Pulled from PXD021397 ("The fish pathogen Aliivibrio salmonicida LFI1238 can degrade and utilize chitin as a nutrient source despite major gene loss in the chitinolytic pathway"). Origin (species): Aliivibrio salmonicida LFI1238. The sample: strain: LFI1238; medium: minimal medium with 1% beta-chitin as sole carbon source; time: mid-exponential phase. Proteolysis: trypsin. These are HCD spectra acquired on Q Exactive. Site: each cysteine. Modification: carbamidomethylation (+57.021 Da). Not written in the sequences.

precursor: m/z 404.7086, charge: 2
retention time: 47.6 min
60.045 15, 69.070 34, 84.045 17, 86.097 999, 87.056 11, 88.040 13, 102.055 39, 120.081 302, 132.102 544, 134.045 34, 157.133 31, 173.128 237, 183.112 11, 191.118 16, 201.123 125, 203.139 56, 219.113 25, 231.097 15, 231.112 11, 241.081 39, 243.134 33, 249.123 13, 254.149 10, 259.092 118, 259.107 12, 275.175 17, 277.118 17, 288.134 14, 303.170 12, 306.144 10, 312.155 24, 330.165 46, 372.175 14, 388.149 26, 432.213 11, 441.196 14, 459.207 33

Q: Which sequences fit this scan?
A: SLEEFAI
Certainty: confident

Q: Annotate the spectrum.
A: 132.102 is y1, 203.139 is y2, 201.123 is b2, 330.165 is b3, 459.207 is b4, 183.112 is b2-H2O, 312.155 is b3-H2O, 441.196 is b4-H2O, 60.045 is a1, 173.128 is a2, 191.118 is int FA-CO, 219.113 is int FA, 231.097 is int EE-CO, 241.081 is int EE-H2O, 243.134 is int LE, 249.123 is int EF-CO, 259.092 is int EE, 259.107 is int EF-H2O, 277.118 is int EF, 372.175 is int LEE, 84.045 is imm(E-H2O), 86.097 is imm(L/I), 102.055 is imm(E), 120.081 is imm(F)

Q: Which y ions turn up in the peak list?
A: y1 and y2.

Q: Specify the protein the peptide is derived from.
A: DNA-binding protein (VSAL_I2145, B6EIG2), residues 131 to 137.